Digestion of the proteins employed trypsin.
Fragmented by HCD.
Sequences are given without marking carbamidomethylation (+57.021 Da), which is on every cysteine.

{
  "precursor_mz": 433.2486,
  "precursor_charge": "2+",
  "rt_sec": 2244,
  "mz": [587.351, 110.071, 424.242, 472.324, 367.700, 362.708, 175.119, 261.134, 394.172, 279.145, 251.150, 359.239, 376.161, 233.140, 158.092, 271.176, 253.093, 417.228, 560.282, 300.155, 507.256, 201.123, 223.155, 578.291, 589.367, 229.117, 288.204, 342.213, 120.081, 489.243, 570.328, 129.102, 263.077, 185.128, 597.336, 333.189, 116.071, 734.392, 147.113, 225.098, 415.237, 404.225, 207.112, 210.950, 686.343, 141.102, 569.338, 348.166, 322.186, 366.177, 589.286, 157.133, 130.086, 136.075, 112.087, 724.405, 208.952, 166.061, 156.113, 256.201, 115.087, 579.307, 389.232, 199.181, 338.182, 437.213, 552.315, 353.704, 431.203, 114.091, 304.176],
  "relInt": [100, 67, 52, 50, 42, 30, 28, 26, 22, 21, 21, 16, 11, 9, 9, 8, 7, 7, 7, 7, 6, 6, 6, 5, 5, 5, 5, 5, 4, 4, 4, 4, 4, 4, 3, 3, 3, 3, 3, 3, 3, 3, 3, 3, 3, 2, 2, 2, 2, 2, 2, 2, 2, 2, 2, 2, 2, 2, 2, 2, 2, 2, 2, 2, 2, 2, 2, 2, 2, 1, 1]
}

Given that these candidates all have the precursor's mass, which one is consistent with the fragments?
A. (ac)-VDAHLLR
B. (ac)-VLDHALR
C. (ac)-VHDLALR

Option: C; peptide: (ac)-VHDLALR. Matches among the b and y ions: 5 for A, 7 for B and 11 for C.

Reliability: firm, 99%
Peak labels: imm(H) = 110.07, imm(R-NH3) = 112.09, a1 = 114.09, int. LA-CO = 157.13, y1-NH3 = 158.09, y1 = 175.12, int. LA = 185.13, int. DL-CO = 201.12, int. HD-CO = 225.10, int. DL = 229.12, a2 = 251.15, int. HD = 253.09, b2-H2O = 261.13, y2-NH3 = 271.18, b2 = 279.15, y2 = 288.20, int. DLA = 300.16, y3-NH3 = 342.21, y6-H2O²⁺ = 353.70, y3 = 359.24, y6²⁺ = 362.71, a3 = 366.18, b3-H2O = 376.16, b3 = 394.17, precursor-H2O²⁺ = 424.24, int. HDLA = 437.21, y4 = 472.32, b4-H2O = 489.24, b4 = 507.26, b5-H2O = 560.28, y5-H2O = 569.34, y5-NH3 = 570.33, b5 = 578.29, y5 = 587.35, y6 = 724.41